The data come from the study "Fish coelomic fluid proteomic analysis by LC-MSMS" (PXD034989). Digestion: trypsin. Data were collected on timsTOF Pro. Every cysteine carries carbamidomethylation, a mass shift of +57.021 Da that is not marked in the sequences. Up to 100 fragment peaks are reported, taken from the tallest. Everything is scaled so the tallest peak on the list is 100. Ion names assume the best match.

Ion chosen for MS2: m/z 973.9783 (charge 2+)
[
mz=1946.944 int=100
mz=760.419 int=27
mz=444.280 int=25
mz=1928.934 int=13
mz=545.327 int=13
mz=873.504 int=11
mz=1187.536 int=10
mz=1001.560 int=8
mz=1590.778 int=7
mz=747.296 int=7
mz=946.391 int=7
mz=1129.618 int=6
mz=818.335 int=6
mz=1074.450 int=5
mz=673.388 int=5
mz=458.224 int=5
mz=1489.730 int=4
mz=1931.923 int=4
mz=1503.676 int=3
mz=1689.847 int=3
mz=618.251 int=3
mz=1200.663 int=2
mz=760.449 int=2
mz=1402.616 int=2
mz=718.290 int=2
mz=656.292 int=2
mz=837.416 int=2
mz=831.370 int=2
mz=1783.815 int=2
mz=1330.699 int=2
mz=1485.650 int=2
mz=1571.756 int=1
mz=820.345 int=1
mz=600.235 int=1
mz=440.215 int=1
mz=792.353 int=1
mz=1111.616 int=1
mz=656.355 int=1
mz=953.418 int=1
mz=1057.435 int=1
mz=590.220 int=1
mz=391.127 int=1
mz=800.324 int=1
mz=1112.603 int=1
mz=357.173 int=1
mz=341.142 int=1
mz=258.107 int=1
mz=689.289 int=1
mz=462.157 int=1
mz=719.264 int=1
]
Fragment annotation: 444.280 y4, 545.327 y5, 673.388 y6, 760.419 y7, 873.504 y8, 1001.560 y9, 1129.618 y10, 1200.663 y11, 1489.730 y13, 1590.778 y14, 1689.847 y15, 258.107 b3, 357.173 b4, 458.224 b5, 618.251 b6, 747.296 b7, 818.335 b8, 946.391 b9, 1074.450 b10, 1187.536 b11, 1402.616 b13, 1503.676 b14, 656.355 y6-NH3, 1111.616 y10-H2O, 1112.603 y10-NH3, 440.215 b5-H2O, 800.324 b8-H2O, 1057.435 b10-NH3, 1485.650 b14-H2O, 1783.815 b17-NH3, 1946.944 parent, 391.127 int TCE
Ranking:
#1 AGEVTCEAQQISQTPVTK 0.99
Elemental formula: C80H135N23O31S
Error: +0.3 ppm
Matched intensity: 88%
Backbone bonds with an ion: 12 of 17
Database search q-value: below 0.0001
Neutral mass: 1945.942 Da